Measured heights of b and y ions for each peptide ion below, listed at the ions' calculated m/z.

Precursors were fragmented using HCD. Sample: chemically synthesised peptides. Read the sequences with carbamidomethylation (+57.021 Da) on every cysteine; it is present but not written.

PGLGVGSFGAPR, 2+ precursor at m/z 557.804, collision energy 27
    155.081,420 b2
    175.119,113 y1
    268.166,358 b3
    272.172,142 y2
    325.187,273 b4
    400.230,93 y4
    424.255,284 b5
    480.767,103 y10^2+
    481.277,94 b6
    547.299,93 y5
    634.331,197 y6
    691.352,999 y7
    790.421,218 y8
    843.436,106 b10
    847.442,541 y9
    960.526,147 y10
    1017.548,275 y11

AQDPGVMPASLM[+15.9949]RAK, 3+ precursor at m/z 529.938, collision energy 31
    147.113,48 y1
    200.103,348 b2
    218.150,8 y2
    315.130,201 b3
    361.205,10 y6^2+
    374.251,14 y3
    445.250,184 y8^2+
    510.770,162 y9^2+
    521.286,46 y4
    560.304,42 y10^2+
    568.273,25 b6
    588.815,69 y11^2+
    634.370,19 y5
    637.341,999 y12^2+
    694.855,242 y13^2+
    699.313,19 b7
    721.403,53 y6
    758.884,9 y14^2+
    792.440,34 y7
    889.492,507 y8
    1020.533,151 y9
    1119.601,11 y10
    1176.623,23 y11

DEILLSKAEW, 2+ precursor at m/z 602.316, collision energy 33
    205.097,142 y1
    245.077,999 b2
    334.140,16 y2
    358.161,458 b3
    405.177,16 y3
    471.245,137 b4
    533.272,131 y4
    584.329,29 b5
    620.304,348 y5
    671.361,14 b6
    733.388,397 y6
    846.472,302 y7
    870.493,35 b8
    959.556,49 y8
    999.536,62 b9

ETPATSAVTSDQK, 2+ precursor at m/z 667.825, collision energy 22
    147.113,6 y1
    231.098,54 b2
    275.171,20 y2
    328.150,1 b3
    390.198,14 y3
    399.187,12 b4
    468.735,3 y9^2+
    477.230,30 y4
    500.235,13 b5
    552.780,999 y11^2+
    578.278,71 y5
    587.267,5 b6
    603.304,12 y12^2+
    658.304,9 b7
    677.346,47 y6
    748.384,39 y7
    757.373,11 b8
    835.416,74 y8
    858.420,4 b9
    936.463,47 y9
    945.452,1 b10
    1007.500,10 y10
    1060.479,3 b11
    1104.553,73 y11
    1188.538,2 b12

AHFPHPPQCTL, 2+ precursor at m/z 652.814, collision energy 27
    132.102,72 y1
    209.103,800 b2
    233.150,102 y2
    356.172,587 b3
    536.743,85 b9^2+
    587.267,175 b10^2+
    590.283,372 b5
    617.295,136 y10^2+
    618.292,99 y5
    715.344,999 y6
    852.403,179 y7
    912.448,127 b8
    949.456,463 y8
    1096.524,609 y9

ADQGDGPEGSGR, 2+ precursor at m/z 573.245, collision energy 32
    175.119,72 y1
    187.071,267 b2
    232.140,84 y2
    301.648,64 y6^2+
    315.130,220 b3
    319.172,175 y3
    376.194,580 y4
    505.237,57 y5
    602.289,426 y6
    659.311,999 y7
    774.338,383 y8
    831.359,976 y9

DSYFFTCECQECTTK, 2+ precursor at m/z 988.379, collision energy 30
    147.113,110 y1
    203.066,120 b2
    248.160,208 y2
    349.208,205 y3
    366.130,938 b3
    509.239,471 y4
    513.198,404 b4
    638.281,396 y5
    658.749,94 y10^2+
    732.284,82 y11^2+
    766.340,289 y6
    805.818,130 y12^2+
    926.371,547 y7
    1055.413,455 y8
    1215.444,855 y9
    1316.492,999 y10
    1463.560,461 y11

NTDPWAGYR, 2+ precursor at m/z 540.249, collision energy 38
    175.119,134 y1
    216.098,248 b2
    326.664,3 y5^2+
    331.125,28 b3
    338.182,22 y2
    375.190,155 y6^2+
    395.204,171 y3
    428.178,4 b4
    432.704,3 y7^2+
    466.241,362 y4
    652.320,256 y5
    749.373,999 y6
    864.400,69 y7
    965.448,7 y8

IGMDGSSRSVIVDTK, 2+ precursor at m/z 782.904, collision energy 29
    147.113,223 y1
    248.160,999 y2
    363.187,286 y3
    417.180,28 b4
    462.256,162 y4
    495.737,28 b10^2+
    552.279,40 b11^2+
    574.817,367 y11^2+
    659.327,97 b13^2+
    697.851,84 y13^2+
    726.362,173 y14^2+
    990.467,140 b10
    1103.551,258 b11
    1148.627,109 y11
    1202.620,278 b12
    1317.647,829 b13
    1418.694,67 b14

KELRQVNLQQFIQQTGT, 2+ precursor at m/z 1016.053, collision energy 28
    120.066,36 y1
    177.087,69 y2
    258.145,21 b2
    278.135,131 y3
    406.193,386 y4
    527.330,114 b4
    534.252,466 y5
    555.325,68 b9^2+
    619.354,356 b10^2+
    647.336,132 y6
    655.389,78 b5
    692.888,760 b11^2+
    749.430,620 b12^2+
    754.457,383 b6
    794.404,122 y7
    813.460,778 b13^2+
    868.500,361 b7
    877.489,999 b14^2+
    922.463,107 y8
    928.013,620 b15^2+
    956.524,332 b16^2+
    981.584,434 b8
    1050.521,59 y9
    1109.643,522 b9
    1163.605,24 y10
    1237.701,399 b10
    1384.770,195 b11
    1497.854,197 b12